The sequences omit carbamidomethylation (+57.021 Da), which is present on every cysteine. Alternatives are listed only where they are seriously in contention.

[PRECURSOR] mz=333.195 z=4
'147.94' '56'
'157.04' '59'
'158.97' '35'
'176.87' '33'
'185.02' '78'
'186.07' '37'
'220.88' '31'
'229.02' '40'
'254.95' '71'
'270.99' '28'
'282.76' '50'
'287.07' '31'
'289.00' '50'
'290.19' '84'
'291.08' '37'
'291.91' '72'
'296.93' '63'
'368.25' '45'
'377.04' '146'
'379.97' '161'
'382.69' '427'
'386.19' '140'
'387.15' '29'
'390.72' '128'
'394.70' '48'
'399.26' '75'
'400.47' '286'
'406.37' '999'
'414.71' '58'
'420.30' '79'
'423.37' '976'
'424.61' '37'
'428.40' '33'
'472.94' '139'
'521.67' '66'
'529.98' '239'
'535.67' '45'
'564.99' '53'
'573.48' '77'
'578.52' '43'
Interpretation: IASNVSARKRVE
Match confidence: firm
Formula: C55H100N20O18; Monoisotopic mass: 1328.7524 Da; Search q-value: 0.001; Protein's organism: Schizosaccharomyces pombe; Precursor neutral mass: 1328.751 Da
Peaks accounted for:
| m/z | ion |
|---|---|
| 147.94 | y1 |
| 157.04 | a2 |
| 185.02 | b2 |
| 229.02 | y2-H2O |
| 379.97 | y6++ |
| 382.69 | y10+++ |
| 386.19 | b4 |
| 387.15 | b4 iso1 |
| 400.47 | b8++ or y11-H2O+++ |
| 406.37 | y11+++ |
| 423.37 | y7++ |
| 472.94 | y8++ |
| 529.98 | y9++ |

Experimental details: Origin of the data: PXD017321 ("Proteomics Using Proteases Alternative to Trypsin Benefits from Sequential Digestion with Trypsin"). The sample under study is from Schizosaccharomyces pombe OY26. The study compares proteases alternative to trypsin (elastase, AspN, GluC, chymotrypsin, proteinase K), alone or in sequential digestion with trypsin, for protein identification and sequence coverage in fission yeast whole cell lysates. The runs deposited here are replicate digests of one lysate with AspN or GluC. The sample: strain: oy26; material: whole cell lysate; extract: in-gel digest with GluC. Digestion: Glu-C. Data were collected with CID fragmentation on LTQ Orbitrap Elite. Fragment tolerance: 0.5 m/z.